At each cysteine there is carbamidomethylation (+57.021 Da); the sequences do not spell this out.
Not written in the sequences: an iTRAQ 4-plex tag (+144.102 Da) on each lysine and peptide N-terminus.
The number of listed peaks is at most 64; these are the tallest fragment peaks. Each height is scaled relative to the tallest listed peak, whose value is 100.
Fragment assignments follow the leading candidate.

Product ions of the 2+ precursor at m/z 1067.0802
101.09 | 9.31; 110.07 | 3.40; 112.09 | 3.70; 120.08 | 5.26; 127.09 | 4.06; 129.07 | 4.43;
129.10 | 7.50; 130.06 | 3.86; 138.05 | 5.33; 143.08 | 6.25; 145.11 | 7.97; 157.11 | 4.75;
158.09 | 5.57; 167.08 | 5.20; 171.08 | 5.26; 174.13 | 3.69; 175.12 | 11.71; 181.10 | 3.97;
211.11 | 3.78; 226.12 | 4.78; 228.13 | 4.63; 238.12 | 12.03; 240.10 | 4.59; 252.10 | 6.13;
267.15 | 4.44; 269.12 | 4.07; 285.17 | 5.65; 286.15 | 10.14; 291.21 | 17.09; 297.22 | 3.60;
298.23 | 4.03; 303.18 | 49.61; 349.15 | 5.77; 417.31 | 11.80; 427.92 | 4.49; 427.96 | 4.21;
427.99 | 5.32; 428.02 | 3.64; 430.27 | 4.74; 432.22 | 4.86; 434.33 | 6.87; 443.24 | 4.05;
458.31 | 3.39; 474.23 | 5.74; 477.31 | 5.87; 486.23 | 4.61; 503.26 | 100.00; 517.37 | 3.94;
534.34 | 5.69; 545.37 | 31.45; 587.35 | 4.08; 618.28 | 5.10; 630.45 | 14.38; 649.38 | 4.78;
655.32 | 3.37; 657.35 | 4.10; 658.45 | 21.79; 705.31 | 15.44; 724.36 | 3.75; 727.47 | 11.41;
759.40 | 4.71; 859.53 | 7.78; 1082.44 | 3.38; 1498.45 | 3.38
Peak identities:
112.09  immonium R-17
145.11  whole tag
157.11  y1-18
158.09  y1-17
175.12  y1
228.13  internal NL
285.17  y2-18
286.15  y2-17
303.18  y2
417.31  b1
432.22  y3
486.23  y4-17
503.26  y4
517.37  a2
545.37  b2
618.28  y5
630.45  a3
649.38  b9-18(2+)
658.45  b3
705.31  y6
727.47  b4-18
859.53  b5
Proposed sequence: KQISNLQQSISDAEQR, confident, 99%
Mods: only the fixed ones | Formula: C83[13C]6H153N27[15N]2O31 | Backbone bonds with an ion: 10 of 15 | Protein match: Keratin, type II cytoskeletal 1 (KRT1, P04264) | Residues: 417-432 | Taxon: Homo sapiens | Order not shown by the fragments: S4-N5, L6-I10

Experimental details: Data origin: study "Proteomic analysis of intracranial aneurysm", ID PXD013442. organism=Homo sapiens. The study examines the proteomic basis of intracranial aneurysm formation, rupture and subsequent cerebral vasospasm. Pooled brain vessel tissue and serum from three patient subgroups with intracranial aneurysm and a control group without cerebrovascular disorder were compared by iTRAQ labelling, with each run holding all four groups. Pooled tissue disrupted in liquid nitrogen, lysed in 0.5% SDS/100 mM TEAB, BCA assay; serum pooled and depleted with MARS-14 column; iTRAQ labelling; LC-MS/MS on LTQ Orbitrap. The sample was digested using trypsin. Fragmentation: HCD; instrument: LTQ Orbitrap.